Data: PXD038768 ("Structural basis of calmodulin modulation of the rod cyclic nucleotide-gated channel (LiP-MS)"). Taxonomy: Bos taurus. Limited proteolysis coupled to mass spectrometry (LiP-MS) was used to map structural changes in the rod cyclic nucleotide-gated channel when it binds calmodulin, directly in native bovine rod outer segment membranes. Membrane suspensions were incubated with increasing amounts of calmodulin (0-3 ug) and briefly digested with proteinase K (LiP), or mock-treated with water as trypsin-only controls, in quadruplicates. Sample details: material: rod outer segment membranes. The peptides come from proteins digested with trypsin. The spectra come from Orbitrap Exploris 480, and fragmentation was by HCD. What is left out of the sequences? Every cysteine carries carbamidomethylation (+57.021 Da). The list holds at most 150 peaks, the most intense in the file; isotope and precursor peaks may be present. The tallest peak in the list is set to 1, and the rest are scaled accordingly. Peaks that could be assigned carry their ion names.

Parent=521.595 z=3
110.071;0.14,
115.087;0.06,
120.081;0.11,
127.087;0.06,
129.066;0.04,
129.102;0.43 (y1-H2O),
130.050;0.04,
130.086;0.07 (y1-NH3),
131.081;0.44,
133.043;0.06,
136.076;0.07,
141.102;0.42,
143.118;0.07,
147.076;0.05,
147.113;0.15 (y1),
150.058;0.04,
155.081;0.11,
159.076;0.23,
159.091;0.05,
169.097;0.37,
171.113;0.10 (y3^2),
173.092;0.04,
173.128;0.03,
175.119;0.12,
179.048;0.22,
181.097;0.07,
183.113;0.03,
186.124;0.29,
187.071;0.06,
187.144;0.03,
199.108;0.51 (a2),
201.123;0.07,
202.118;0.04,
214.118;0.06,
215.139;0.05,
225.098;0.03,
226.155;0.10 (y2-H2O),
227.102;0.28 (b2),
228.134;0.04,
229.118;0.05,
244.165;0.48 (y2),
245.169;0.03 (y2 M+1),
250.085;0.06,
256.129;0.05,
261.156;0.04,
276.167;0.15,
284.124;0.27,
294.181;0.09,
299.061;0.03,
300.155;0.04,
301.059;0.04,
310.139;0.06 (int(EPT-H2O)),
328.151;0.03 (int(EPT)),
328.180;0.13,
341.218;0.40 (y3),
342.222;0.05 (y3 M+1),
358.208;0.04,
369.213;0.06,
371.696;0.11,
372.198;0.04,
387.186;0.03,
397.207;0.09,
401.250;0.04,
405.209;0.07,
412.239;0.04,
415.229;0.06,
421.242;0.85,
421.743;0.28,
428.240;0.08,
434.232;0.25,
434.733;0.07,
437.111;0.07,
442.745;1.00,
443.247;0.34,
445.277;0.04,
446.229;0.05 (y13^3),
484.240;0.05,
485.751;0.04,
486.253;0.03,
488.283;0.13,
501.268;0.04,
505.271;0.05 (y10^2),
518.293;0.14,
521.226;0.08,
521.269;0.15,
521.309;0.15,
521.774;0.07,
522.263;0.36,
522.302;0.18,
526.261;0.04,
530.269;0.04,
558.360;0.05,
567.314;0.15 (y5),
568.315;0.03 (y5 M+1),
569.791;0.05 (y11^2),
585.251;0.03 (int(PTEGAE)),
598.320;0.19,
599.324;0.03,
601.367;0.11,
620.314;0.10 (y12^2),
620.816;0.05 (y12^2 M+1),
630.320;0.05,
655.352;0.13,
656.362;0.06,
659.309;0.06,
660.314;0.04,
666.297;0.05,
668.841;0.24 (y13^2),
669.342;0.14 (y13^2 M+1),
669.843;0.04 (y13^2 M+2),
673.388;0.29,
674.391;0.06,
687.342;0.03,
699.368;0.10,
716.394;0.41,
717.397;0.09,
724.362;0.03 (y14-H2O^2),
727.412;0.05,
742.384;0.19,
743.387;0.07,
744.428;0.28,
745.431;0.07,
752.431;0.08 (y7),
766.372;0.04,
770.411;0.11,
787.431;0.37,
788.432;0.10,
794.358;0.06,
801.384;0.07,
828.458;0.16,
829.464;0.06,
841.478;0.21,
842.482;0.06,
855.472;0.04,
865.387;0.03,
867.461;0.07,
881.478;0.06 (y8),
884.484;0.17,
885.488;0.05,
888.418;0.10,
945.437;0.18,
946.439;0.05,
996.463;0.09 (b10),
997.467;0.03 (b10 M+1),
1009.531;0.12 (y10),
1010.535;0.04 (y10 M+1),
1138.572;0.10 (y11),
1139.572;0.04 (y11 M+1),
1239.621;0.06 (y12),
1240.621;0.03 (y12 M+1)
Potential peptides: {"PEPTEGAEGKPEPPK": "99%"}
Mods: none
Calculated monoisotopic mass: 1561.7624 Da
Bonds covered: 10 of 14
From protein: Brain acid soluble protein 1 (BASP1, P80724)
Location: 90-104
Measured neutral mass: 1561.763 Da
Specificity: one end was not made by the enzyme